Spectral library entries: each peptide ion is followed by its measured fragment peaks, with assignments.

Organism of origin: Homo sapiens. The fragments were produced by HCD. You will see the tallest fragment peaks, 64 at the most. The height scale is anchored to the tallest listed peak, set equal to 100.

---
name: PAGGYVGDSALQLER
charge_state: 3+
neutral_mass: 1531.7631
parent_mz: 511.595
mzs: [545.306, 658.389, 446.204, 417.246, 120.081, 454.740, 175.119, 729.426, 418.209, 549.340, 545.271, 304.161, 136.076, 717.322, 786.342, 242.077, 159.092, 816.457, 875.390, 404.714, 185.128, 283.140, 393.675, 339.203, 101.071, 988.503, 288.135, 676.413, 490.257, 328.175, 528.279, 722.381, 791.371, 132.077, 778.409, 243.109, 857.376, 662.331, 141.102, 173.056, 804.353, 329.698, 242.150, 130.065, 517.279, 518.275, 129.103, 137.117, 454.240, 102.055, 234.124, 909.361, 735.284, 285.119, 622.204, 931.482, 185.056, 147.113, 230.077, 264.151, 298.212, 226.082, 602.293, 605.309]
intensities: [100, 82, 70, 56, 56, 47, 41, 34, 27, 27, 24, 24, 23, 23, 22, 21, 21, 21, 20, 19, 19, 18, 18, 18, 16, 16, 16, 14, 14, 14, 13, 13, 12, 12, 12, 12, 12, 12, 12, 12, 11, 11, 11, 11, 10, 10, 10, 10, 10, 6, 6, 6, 6, 6, 6, 6, 6, 6, 6, 6, 6, 6, 6, 5]
assignment: ["y4", "y5", "b5", "y3", null, null, "y1", "y6", "a5", null, "b6", "y2", "Y immonium", "b8", "b9-H2O", null, null, "y7", "b10", null, "int AL", "b4", null, null, "Q immonium", "y9", null, null, null, null, "y4-NH3", null, null, null, null, null, "b10-H2O", null, "a2", "int GD", "b9", "y5 2+", "int LQ", null, "a6", null, null, null, null, "E immonium", null, null, null, null, null, "y8", null, null, null, "y4-H2O 2+", null, null, "b7", null]
Reliability: 99%